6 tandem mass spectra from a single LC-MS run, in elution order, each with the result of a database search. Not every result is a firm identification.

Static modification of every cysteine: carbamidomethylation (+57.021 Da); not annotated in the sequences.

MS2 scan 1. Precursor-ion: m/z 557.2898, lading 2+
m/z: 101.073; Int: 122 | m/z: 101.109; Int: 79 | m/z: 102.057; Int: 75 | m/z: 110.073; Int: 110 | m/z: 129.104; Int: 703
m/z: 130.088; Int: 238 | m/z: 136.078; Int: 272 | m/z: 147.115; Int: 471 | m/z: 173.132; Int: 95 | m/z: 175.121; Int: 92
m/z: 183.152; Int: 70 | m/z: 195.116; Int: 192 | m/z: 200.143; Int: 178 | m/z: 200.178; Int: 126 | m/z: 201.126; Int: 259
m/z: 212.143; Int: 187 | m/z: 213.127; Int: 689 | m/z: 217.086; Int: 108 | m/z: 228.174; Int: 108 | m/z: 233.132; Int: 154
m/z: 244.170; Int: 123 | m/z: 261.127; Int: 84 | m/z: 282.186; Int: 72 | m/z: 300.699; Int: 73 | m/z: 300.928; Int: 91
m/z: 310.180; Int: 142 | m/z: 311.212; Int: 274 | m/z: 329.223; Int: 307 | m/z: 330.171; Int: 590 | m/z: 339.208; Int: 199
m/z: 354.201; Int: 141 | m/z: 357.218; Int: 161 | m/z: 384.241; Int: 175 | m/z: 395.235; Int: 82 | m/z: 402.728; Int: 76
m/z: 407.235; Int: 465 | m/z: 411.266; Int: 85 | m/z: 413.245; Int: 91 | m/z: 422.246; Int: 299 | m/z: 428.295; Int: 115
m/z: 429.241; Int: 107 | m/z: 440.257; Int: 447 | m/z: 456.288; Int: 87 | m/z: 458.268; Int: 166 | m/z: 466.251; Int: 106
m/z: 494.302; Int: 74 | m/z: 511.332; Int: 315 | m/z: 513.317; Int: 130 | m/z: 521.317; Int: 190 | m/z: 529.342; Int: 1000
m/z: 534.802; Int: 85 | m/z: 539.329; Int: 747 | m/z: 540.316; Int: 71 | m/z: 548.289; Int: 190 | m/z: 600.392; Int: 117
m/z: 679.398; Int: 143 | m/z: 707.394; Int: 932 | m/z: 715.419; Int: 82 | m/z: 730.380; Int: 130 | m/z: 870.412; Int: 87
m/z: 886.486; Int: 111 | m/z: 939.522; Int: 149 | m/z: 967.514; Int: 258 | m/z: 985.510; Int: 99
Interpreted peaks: 147.115 is y1 +K, 244.170 is y2 +P, 600.392 is y5 +LRS, 300.699 is y5^2, 715.419 is y6 +D, 466.251 is y8^2 +SE, 870.412 is b8, 129.104 is y1-18, 130.088 is y1-17, 985.510 is y9-17, 548.289 is precursor-18^2, 101.073 is imm Q, 101.109 is imm K, 102.057 is imm E
Possible sequences:
1. (pyro)-QASEDLRSPK	highly likely
Error: +16.9 ppm
Cleavages seen: 5 of 9
Measured neutral mass: 1112.565 Da

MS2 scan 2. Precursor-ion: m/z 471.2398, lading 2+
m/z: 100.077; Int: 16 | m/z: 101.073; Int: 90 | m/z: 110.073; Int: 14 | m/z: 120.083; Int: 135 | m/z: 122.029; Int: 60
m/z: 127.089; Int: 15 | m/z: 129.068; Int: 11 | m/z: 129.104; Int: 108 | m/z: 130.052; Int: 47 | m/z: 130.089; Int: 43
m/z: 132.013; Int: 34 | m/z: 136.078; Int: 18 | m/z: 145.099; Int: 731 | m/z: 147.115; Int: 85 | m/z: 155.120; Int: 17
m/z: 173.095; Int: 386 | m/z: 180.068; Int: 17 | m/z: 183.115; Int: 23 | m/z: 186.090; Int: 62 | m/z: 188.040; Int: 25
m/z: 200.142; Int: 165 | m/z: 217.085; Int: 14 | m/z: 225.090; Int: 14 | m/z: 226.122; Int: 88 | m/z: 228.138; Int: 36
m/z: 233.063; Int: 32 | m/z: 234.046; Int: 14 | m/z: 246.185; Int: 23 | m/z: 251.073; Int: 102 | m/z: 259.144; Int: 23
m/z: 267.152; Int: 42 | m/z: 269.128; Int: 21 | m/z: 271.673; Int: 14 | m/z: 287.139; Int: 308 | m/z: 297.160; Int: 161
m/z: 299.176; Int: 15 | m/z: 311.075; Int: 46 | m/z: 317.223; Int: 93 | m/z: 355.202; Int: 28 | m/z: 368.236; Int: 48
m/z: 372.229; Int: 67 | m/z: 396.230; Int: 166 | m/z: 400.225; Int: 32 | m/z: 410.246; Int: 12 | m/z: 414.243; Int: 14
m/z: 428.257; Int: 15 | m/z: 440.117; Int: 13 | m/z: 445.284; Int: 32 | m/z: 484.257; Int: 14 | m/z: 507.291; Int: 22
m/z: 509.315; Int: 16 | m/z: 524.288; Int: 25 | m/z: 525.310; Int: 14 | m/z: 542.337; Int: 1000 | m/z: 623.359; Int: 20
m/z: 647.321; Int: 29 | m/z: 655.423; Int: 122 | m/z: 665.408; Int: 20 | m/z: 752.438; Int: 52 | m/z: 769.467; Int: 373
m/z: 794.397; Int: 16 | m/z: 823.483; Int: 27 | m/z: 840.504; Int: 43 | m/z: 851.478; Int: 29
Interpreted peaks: 147.115 is y1 +K, 484.257 is y4 +HAE, 647.321 is y5 +Y, 794.397 is y6 +F, 130.089 is y1-17, 267.152 is a2, 110.073 is imm H, 120.083 is imm F, 136.078 is imm Y
Possible sequences:
1. FFYHAEK	highly likely
Error: +22.0 ppm
Cleavages seen: 4 of 6
Measured neutral mass: 940.465 Da

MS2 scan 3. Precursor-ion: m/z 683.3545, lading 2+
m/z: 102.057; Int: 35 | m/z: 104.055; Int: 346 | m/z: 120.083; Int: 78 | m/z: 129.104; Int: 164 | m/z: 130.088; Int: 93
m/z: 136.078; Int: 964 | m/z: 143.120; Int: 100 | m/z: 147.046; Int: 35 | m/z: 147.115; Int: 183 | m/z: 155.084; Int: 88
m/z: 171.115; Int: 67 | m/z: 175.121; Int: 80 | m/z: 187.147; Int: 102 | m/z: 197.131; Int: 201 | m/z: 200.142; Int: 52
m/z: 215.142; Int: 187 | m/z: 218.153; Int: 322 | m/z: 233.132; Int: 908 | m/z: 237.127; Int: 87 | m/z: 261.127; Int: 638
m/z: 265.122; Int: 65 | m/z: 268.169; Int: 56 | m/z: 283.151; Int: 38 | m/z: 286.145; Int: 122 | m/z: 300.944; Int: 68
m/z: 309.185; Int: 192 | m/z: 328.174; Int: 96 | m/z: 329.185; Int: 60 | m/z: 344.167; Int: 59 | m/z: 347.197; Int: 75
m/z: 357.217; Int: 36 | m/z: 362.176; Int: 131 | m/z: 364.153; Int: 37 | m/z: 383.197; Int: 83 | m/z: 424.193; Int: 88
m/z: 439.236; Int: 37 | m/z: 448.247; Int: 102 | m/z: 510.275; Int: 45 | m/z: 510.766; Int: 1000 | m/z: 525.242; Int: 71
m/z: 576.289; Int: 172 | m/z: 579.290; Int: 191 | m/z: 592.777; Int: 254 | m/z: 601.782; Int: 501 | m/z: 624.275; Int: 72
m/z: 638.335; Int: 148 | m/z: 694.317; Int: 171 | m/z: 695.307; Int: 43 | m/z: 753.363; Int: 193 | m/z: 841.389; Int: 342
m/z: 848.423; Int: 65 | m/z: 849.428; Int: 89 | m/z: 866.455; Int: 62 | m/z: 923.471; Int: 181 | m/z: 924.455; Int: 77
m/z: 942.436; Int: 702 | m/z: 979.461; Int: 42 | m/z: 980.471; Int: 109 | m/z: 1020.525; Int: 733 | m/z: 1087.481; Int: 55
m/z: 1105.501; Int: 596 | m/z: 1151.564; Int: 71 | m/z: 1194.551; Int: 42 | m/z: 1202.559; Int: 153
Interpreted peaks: 175.121 is y1 +R, 439.236 is y3 +TY, 510.275 is y4 +A, 638.335 is y5 +Q, 753.363 is y6 +D, 866.455 is y7 +I, 923.471 is y8 +G, 1020.525 is y9 +P, 510.766 is y9^2, 1151.564 is y10 +M, 576.289 is y10^2, 215.142 is b2 +LT, 849.428 is y7-17, 197.131 is b2-18, 328.174 is b3-18, 187.147 is a2, 268.169 is int(PGI), 286.145 is int(GID), 383.197 is int(PGID), 104.055 is imm M, 136.078 is imm Y
Possible sequences:
1. LTMPGIDQATYR	almost certain
Error: +13.6 ppm
Cleavages seen: 9 of 11
Measured neutral mass: 1364.694 Da
Probable second peptide in the scan: YPYTFDMTEAK, 2+, precursor 683.32. Ions: 147.115 is y1, 218.153 is y2, 261.127 is b2, 347.197 is y3, 424.193 is b3, 448.247 is y4, 525.242 is b4, 579.290 is y5, 694.317 is y6, 841.389 is y7, 942.436 is y8, 1105.501 is y9, 1202.559 is y10

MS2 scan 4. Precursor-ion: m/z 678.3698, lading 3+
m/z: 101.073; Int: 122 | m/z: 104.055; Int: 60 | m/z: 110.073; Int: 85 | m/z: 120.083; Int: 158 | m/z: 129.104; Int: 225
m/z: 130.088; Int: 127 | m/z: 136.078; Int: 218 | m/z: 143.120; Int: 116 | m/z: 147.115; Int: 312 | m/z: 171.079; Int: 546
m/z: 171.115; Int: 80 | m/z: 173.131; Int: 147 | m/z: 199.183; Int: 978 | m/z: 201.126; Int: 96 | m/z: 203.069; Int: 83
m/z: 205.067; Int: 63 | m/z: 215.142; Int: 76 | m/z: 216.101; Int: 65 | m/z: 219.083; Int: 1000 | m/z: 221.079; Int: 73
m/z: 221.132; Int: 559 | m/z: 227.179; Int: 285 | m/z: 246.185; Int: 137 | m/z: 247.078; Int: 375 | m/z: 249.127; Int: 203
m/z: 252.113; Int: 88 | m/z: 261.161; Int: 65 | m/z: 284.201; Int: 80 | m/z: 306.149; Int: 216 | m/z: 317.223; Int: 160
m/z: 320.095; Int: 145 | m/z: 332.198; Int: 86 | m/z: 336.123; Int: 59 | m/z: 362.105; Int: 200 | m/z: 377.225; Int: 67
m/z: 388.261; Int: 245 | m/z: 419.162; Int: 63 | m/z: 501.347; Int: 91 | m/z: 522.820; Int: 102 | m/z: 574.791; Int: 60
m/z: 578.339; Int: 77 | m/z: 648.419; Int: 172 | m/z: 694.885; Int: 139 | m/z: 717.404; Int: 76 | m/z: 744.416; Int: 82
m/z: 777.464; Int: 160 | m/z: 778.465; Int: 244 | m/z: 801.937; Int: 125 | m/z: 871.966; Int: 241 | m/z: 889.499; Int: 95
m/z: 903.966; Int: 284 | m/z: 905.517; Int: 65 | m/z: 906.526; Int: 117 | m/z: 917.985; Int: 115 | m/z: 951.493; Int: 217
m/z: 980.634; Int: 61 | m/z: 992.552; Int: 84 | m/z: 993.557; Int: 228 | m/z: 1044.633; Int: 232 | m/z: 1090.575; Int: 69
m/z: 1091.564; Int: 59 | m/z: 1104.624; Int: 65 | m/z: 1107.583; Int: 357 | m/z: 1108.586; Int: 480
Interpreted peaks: 147.115 is y1 +K, 648.419 is y5, 1044.633 is y9, 522.820 is y9^2, 694.885 is y12^2 +TDQ, 744.416 is y13^2 +V, 801.937 is y14^2 +D, 903.966 is y16^2 +GM(ox), 227.179 is b2 +II, 284.201 is b3 +G, 129.104 is y1-18, 130.088 is y1-17, 980.634 is y9-64, 578.339 is y10-17^2, 871.966 is y16-64^2, 951.493 is y17-18^2, 199.183 is a2, 320.095 is int(GM(ox)D), 101.073 is imm Q, 104.055 is imm M
Possible sequences:
1. IIGM(ox)DVTDQPALDKLM(ox)IK	highly likely
Error: +14.3 ppm
Cleavages seen: 8 of 17
Measured neutral mass: 2032.088 Da
Probable second peptide in the scan: DMDSQEFIAAVK, 2+, precursor 677.33. Ions: 246.185 is y2, 247.078 is b2, 317.223 is y3, 362.105 is b3, 388.261 is y4, 501.347 is y5, 777.464 is y7, 905.517 is y8, 992.552 is y9, 1107.583 is y10

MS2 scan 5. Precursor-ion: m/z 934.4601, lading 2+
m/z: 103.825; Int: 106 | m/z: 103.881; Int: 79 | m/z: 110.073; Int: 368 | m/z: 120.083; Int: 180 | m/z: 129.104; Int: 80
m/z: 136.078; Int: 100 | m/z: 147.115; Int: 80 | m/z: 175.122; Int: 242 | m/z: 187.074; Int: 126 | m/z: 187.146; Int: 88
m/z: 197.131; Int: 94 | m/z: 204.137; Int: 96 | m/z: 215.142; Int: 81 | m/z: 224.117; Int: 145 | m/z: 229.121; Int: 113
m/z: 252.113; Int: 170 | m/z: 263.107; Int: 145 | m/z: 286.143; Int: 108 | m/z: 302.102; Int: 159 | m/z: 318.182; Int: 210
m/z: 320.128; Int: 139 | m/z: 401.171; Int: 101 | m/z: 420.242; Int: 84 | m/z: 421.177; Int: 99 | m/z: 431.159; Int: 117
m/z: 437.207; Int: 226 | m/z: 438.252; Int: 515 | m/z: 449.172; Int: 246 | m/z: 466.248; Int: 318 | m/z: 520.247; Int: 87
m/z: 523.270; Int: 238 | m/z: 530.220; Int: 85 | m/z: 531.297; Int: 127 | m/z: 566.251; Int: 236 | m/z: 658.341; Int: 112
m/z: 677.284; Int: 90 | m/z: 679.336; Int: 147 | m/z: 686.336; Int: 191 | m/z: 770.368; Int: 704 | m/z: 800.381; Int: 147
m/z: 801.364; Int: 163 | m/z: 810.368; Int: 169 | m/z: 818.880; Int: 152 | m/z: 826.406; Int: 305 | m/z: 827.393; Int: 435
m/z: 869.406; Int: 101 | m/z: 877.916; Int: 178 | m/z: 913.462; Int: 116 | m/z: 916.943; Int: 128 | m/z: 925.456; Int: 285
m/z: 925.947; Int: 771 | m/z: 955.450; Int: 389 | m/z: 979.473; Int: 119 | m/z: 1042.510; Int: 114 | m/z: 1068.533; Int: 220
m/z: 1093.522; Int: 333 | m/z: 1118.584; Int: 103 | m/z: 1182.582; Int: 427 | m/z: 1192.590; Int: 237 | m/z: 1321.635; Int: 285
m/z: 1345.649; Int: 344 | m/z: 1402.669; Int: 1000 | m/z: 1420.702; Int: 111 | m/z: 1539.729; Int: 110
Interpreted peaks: 175.122 is y1 +R, 437.207 is y3 +MM, 566.251 is y4 +E, 679.336 is y5 +I, 826.406 is y6 +F, 955.450 is y7 +E, 1068.533 is y8 +I, 1182.582 is y9 +N, 1345.649 is y10 +Y, 1402.669 is y11 +G, 1539.729 is y12 +H, 770.368 is y12^2, 827.393 is y13^2 +N, 877.916 is y14^2 +T, 215.142 is b2 +LT, 466.248 is b4 +NH, 523.270 is b5 +G, 686.336 is b6 +Y, 800.381 is b7 +N, 913.462 is b8 +I, 1042.510 is b9 +E, 818.880 is y13-17^2, 869.406 is y14-17^2, 197.131 is b2-18, 187.146 is a2, 438.252 is a4, 658.341 is a6, 925.456 is precursor-18^2, 925.947 is precursor-17^2, 224.117 is int(NH-28), 252.113 is int(NH), 520.247 is int(YNIE), 110.073 is imm H, 120.083 is imm F, 136.078 is imm Y
Possible sequences:
1. LTNHGYNIEFIEMMR	almost certain
Error: +16.0 ppm
Cleavages seen: 13 of 14
Measured neutral mass: 1866.906 Da

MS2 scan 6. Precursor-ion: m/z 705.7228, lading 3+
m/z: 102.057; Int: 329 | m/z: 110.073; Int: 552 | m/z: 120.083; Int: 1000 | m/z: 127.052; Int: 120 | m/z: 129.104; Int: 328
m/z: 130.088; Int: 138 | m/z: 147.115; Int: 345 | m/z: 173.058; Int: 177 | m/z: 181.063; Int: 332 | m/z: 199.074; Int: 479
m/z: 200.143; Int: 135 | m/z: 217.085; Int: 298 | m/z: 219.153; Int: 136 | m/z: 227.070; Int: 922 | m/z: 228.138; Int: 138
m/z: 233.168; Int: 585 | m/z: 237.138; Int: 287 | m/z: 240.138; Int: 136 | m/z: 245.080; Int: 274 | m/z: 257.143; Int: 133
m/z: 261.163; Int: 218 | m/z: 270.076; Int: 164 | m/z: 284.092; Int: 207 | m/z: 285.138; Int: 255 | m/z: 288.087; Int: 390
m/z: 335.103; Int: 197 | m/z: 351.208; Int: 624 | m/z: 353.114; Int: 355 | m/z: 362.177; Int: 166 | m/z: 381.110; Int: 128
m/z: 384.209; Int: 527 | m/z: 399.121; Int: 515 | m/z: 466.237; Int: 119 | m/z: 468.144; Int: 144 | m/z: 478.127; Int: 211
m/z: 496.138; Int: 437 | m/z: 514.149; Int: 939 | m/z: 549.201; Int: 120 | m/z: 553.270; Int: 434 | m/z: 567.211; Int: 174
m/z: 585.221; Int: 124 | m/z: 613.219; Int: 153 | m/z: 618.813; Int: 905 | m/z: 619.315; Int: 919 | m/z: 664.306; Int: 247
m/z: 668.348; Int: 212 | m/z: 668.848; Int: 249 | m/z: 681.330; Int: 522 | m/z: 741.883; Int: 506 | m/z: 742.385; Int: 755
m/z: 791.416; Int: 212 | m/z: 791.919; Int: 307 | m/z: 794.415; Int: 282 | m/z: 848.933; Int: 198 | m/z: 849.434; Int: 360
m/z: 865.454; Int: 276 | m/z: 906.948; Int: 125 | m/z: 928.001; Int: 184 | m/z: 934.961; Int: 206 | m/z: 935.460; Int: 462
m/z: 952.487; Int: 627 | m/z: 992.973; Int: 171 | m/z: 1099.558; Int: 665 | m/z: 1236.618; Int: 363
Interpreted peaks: 147.115 is y1 +K, 928.001 is y16^2, 261.163 is b2 +FL, 849.434 is b14^2, 130.088 is y1-17, 233.168 is a2, 120.083 is imm F
Possible sequences:
1. FLNIEKPFM(ox)YELVGTVAK	about even
Measured neutral mass: 2114.147 Da

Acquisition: Sample details: material: bacterial cells; medium: meat simulation medium; time: exponential growth phase. The peptides result from digestion with trypsin. Acquisition details: instrument Q Exactive HF-X, fragmentation HCD.